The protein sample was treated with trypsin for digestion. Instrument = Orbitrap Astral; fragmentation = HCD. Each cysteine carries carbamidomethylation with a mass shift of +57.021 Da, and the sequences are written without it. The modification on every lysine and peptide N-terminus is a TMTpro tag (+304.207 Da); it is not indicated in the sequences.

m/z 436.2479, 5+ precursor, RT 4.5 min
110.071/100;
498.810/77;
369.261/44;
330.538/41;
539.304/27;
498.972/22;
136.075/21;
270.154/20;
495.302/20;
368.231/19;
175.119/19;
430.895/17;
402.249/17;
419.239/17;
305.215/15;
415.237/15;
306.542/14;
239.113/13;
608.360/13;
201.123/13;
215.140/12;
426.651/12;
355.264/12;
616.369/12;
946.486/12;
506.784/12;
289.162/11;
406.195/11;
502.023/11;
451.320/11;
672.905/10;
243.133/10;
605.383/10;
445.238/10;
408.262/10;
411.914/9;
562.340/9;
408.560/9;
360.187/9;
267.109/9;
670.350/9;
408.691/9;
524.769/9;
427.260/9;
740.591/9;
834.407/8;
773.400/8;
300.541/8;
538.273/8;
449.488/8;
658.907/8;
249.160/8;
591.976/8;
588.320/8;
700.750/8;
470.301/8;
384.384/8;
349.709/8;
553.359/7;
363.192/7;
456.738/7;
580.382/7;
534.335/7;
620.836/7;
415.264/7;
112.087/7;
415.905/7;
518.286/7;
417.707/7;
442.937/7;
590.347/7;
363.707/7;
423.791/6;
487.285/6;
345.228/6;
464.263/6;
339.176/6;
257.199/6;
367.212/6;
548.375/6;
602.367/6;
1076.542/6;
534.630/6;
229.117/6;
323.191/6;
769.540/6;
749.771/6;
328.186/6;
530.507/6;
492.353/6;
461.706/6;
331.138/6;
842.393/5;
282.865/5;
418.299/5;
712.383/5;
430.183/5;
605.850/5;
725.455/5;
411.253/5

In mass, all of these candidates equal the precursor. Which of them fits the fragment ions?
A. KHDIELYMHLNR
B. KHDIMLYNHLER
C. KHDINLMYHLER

Best fit: A

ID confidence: 99%
Assigned peaks:
m/z 110.071: imm H
m/z 369.261: b1++
m/z 330.538: b3+++
m/z 539.304: y4+
m/z 136.075: imm Y
m/z 270.154: y4++
m/z 495.302: b3++
m/z 368.231: b4+++
m/z 175.119: y1+
m/z 402.249: y3+
m/z 305.215: tag ion
m/z 616.369: b5++
m/z 946.486: y7+
m/z 289.162: y2+
m/z 406.195: internal ELY
m/z 672.905: b6++
m/z 670.350: y5+
m/z 408.691: y6-NH3++
m/z 538.273: y8++
m/z 112.087: imm R-NH3
m/z 411.253: b5+++